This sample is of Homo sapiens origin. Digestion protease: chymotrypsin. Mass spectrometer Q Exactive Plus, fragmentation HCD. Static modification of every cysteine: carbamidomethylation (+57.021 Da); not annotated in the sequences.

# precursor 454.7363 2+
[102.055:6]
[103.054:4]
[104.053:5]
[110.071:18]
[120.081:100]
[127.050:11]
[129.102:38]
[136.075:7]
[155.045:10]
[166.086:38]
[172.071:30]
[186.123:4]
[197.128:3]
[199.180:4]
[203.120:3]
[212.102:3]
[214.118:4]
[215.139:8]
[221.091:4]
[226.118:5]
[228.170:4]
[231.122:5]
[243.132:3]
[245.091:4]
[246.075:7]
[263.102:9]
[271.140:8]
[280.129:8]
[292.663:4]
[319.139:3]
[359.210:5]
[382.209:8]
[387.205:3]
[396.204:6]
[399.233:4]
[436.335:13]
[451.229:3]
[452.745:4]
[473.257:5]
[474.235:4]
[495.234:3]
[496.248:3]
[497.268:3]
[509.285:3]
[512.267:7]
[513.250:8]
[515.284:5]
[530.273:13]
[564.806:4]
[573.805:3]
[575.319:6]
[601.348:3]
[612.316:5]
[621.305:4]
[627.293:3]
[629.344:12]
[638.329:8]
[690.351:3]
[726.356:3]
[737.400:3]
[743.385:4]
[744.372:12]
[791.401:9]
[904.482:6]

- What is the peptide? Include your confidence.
  GNVKMVNF
Assignment confidence: 0.99

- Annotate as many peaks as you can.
  - 166.086: y_1+ +F
- 280.129: y_2+ +N
- 638.329: y_5+ +KMV
- 737.400: y_6+ +V
- 172.071: b_2+ +GN
- 271.140: b_3+ +V
- 399.233: b_4+ +K
- 530.273: b_5+ +M
- 629.344: b_6+ +V
- 743.385: b_7+ +N
- 263.102: y_2-NH3+
- 621.305: y_5-NH3+
- 155.045: b_2-NH3+
- 382.209: b_4-NH3+
- 512.267: b_5-H2O+
- 513.250: b_5-NH3+
- 612.316: b_6-NH3+
- 726.356: b_7-NH3+
- 601.348: a_6+
- 186.123: internal NV-CO
- 214.118: internal NV
- 228.170: internal VK
- 359.210: internal VKM
- 104.053: imm(M)
- 120.081: imm(F)

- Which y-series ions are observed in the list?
  y1, y2, y5 and y6.

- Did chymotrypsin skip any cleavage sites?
  None present.